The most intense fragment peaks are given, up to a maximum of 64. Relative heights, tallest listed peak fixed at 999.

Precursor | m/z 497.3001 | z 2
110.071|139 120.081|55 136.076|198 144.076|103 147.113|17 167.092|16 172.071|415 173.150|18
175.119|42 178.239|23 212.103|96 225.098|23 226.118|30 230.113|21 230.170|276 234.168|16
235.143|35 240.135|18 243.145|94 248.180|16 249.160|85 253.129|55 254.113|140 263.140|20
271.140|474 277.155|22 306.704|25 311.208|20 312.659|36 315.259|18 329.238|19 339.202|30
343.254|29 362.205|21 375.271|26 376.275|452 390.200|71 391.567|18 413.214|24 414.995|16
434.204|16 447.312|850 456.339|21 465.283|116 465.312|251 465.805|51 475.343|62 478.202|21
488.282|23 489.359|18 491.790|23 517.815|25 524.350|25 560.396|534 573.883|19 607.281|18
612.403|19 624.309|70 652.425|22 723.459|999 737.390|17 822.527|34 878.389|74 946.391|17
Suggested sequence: NGVYLAK[TMT6plex] - 95%
Matched intensity: 73%
Cleavages seen: 5 of 6
Neutral mass: 992.586 Da
Order not fixed by the main ion series: N1-G2
Fragment ions:
110.071|139[unassigned] 120.081|55[unassigned] 136.076|198[immonium Y] 144.076|103[a2] 147.113|17[unassigned] 167.092|16[unassigned] 172.071|415[b2] 173.150|18[unassigned]
175.119|42[unassigned] 178.239|23[unassigned] 212.103|96[unassigned] 225.098|23[unassigned] 226.118|30[unassigned] 230.113|21[unassigned] 230.170|276[tag ion] 234.168|16[unassigned]
235.143|35[internal-VY-CO] 240.135|18[unassigned] 243.145|94[a3] 248.180|16[unassigned] 249.160|85[internal-YL-CO] 253.129|55[b3-H2O] 254.113|140[b3-NH3] 263.140|20[internal-VY]
271.140|474[b3] 277.155|22[internal-YL] 306.704|25[unassigned] 311.208|20[unassigned] 312.659|36[unassigned] 315.259|18[unassigned] 329.238|19[unassigned] 339.202|30[unassigned]
343.254|29[unassigned] 362.205|21[unassigned] 375.271|26[unassigned] 376.275|452[y1] 390.200|71[unassigned] 391.567|18[unassigned] 413.214|24[unassigned] 414.995|16[unassigned]
434.204|16[b4] 447.312|850[y2] 456.339|21[unassigned] 465.283|116[unassigned] 465.312|251[unassigned] 465.805|51[unassigned] 475.343|62[unassigned] 478.202|21[unassigned]
488.282|23[unassigned] 489.359|18[unassigned] 491.790|23[unassigned] 517.815|25[unassigned] 524.350|25[unassigned] 560.396|534[y3] 573.883|19[unassigned] 607.281|18[unassigned]
612.403|19[unassigned] 624.309|70[unassigned] 652.425|22[unassigned] 723.459|999[y4] 737.390|17[unassigned] 822.527|34[y5] 878.389|74[unassigned] 946.391|17[unassigned]

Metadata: Organism(s): Felis catus. Sample conditions: material: kidney medulla. enzyme=trypsin. MS/MS acquired on Orbitrap Fusion Lumos.